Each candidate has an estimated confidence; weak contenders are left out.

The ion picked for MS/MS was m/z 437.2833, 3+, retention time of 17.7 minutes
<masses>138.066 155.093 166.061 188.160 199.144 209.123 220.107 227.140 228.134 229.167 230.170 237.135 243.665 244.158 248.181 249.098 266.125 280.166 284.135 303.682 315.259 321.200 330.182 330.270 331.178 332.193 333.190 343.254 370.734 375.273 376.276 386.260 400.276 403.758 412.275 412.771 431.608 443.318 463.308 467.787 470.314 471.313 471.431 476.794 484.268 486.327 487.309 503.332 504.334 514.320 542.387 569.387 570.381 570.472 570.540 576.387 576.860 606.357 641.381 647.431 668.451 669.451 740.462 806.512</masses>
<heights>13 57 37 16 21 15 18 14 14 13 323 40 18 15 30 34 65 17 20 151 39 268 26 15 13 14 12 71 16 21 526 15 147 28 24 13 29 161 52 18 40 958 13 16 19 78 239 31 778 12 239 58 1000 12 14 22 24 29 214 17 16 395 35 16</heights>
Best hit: [TMT6plex]-LGAVVHQK[TMT6plex] [high]
Formula: C54[13C]8H106N14[15N]2O14
Calculated monoisotopic mass: 1308.8284 Da
Bond coverage: 7 of 7
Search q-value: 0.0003
Neutral mass: 1308.828 Da
Peak assignments:
y1 376.28
y2 504.33
y3++ 321.20
y4 740.46
y4++ 370.73
b1 343.25
b2 400.28
b3 471.31
b4 570.38
b5 669.45
b6 806.51
b6++ 403.76
b7++ 467.79
y2-H2O 486.33
y2-NH3 487.31
y2-NH3++ 244.16
a1 315.26
a3 443.32
a4 542.39
precursor-NH3+++ 431.61
int VV 199.14
int GAV 228.13
int VH 237.14
int HQ 266.13
tag ion 230.17

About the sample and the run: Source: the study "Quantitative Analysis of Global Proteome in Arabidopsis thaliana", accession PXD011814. Organism(s): Arabidopsis thaliana. Sample conditions: material: seedling. Protein digestion was performed with trypsin. Acquired on Q Exactive with HCD.